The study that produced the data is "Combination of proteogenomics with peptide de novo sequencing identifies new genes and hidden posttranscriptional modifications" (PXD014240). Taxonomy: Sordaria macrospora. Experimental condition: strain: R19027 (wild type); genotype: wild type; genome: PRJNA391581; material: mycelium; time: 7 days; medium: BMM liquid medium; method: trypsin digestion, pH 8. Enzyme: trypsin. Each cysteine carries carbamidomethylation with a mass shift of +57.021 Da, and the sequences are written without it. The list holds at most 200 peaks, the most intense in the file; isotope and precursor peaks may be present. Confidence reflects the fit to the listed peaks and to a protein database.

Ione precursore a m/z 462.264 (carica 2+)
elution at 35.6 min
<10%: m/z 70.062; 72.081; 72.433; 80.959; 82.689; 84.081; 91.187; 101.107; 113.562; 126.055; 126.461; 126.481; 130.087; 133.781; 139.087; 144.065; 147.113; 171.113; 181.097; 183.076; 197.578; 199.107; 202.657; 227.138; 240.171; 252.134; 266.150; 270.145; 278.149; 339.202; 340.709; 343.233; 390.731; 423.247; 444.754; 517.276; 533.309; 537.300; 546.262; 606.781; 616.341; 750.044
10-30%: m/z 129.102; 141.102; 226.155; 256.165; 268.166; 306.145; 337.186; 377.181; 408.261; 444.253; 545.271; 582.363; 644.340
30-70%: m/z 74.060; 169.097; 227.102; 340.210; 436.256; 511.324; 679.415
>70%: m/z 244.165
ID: (ac)-TTPAPAVPK, 99%
Modified residues: acetylation on the N-terminus
Formula: C42H70N10O13
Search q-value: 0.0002
Protein match: Calpain catalytic domain-containing protein (SMACR_04079, A0A8S8ZMG9)
Residues: 2-10
Taxon: Sordaria macrospora
Neutral mass: 922.513 Da
Order taken from the database: P5-A6
What each peak is: {"72.081": "Imm-V", "74.060": "Imm-T", "84.081": "Imm-K-NH3", "101.107": "Imm-K", "129.102": "y1-H2O", "130.087": "y1-NH3", "141.102": "int PA-CO", "144.065": "b1", "147.113": "y1", "169.097": "int PA", "171.113": "int AV", "181.097": "int TP-H2O", "199.107": "int TP", "226.155": "y2-H2O", "227.102": "b2-H2O", "227.138": "y2-NH3", "244.165": "y2", "252.134": "int TPA-H2O", "256.165": "y5++", "266.150": "int PAP", "268.166": "int PAV", "270.145": "int TPA", "337.186": "int PAPA", "339.202": "int APAV", "340.210": "y7++", "340.709": "y7++ isotope", "343.233": "y3", "390.731": "y8++", "436.256": "int PAPAV", "511.324": "y5", "533.309": "int PAPAVP", "582.363": "y6", "679.415": "y7"}